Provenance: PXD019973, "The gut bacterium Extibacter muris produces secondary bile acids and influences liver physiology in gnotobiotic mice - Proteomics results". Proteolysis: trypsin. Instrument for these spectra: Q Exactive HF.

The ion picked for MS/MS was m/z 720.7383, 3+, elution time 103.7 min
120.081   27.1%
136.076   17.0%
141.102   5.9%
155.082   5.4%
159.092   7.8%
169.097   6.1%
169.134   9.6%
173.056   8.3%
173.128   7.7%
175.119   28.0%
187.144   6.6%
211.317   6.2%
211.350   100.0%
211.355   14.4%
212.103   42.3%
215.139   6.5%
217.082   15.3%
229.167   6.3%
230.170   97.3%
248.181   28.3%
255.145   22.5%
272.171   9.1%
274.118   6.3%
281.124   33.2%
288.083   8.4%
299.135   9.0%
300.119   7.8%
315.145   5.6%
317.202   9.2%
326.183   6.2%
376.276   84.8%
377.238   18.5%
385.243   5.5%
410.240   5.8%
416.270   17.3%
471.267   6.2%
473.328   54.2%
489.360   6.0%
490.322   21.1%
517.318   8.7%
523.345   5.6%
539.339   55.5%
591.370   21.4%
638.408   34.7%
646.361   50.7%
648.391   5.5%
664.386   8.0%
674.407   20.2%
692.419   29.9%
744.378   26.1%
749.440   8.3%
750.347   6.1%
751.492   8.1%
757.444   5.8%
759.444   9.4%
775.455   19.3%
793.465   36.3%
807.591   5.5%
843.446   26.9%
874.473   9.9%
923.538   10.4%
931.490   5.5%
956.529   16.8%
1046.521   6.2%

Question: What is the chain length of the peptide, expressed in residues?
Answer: Number of residues: 17.

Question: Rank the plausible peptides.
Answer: (tmt)-FLTTTPNSLLVSWQAPR
Confidence in the match: almost certain

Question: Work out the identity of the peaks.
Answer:
120.081 F immonium
159.092 W immonium
175.119 y(1)
230.170 tag ion
255.145 y(2)-NH3
272.171 y(2)
281.124 int PNS-H2O
299.135 int PNS
326.183 y(3)-NH3
377.238 b(1)
471.267 y(4)
490.322 b(2)
591.370 b(3)
674.407 b(4)-H2O
692.419 b(4)
744.378 y(6)
775.455 b(5)-H2O
793.465 b(5)
843.446 y(7)
956.529 y(8)

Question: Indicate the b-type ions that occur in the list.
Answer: b1, b2, b3, b4 and b5.

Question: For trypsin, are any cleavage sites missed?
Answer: No missed cleavages.